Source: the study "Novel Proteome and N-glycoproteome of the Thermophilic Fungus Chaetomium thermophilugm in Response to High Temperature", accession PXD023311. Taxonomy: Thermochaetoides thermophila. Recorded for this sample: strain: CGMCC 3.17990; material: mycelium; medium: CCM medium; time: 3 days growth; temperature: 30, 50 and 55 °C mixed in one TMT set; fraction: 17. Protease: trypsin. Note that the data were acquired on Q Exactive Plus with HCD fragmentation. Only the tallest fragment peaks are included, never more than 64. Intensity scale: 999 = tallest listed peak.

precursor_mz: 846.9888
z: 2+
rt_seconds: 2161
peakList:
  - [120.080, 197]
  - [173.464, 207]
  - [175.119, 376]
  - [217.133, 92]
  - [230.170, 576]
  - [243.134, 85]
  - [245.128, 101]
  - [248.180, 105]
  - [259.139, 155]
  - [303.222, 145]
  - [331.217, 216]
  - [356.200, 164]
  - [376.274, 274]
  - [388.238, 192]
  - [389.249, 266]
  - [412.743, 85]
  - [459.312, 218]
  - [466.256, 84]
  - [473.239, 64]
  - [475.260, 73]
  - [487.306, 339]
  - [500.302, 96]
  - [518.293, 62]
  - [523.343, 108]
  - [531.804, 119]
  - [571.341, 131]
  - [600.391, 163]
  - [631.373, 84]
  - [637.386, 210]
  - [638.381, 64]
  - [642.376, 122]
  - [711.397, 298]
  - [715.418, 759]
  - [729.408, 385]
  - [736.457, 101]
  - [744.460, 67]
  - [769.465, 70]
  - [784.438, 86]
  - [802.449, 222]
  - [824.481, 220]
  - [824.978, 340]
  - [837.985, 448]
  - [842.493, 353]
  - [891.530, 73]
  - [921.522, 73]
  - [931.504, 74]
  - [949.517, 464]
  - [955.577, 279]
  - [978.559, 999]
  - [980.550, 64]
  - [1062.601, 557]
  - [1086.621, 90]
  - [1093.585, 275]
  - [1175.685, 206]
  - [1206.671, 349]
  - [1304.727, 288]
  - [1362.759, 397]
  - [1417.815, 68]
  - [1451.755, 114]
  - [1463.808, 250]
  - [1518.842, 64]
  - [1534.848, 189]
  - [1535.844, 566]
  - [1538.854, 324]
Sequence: (tmt)-TGVLDSFLIEITR, very high
Modifications: a TMT 6/10/11-plex tag on the N-terminus
Matched intensity: 59%
Cleavages seen: 12 of 12
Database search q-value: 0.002
Protein: 6-phosphogluconate dehydrogenase, decarboxylating (CTHT_0060270, G0SEZ8)
Protein positions: 262-274
Species: Chaetomium thermophilum
Specificity: one end was not made by the enzyme
Residues the ladder does not order: none
Fragment annotation: {"y8": 978.56, "b5": 715.42, "tag ion": 230.17, "b8": 1062.60, "b7": 949.52, "parent-H2O²⁺": 837.99, "y12": 1362.76, "y1": 175.12, "y10": 1206.67, "b3": 487.31, "b10": 1304.73, "y9": 1093.59, "y3": 389.25, "b6": 802.45, "a3": 459.31, "b1": 331.22, "b9": 1175.69, "F immonium": 120.08, "b2": 388.24, "b4": 600.39, "y2-NH3": 259.14, "a1": 303.22, "b6-H2O": 784.44, "int. IE": 243.13, "y5": 631.37, "b7-H2O": 931.50, "a7": 921.52, "y7": 891.53, "b11": 1417.82, "y6": 744.46, "y4": 518.29}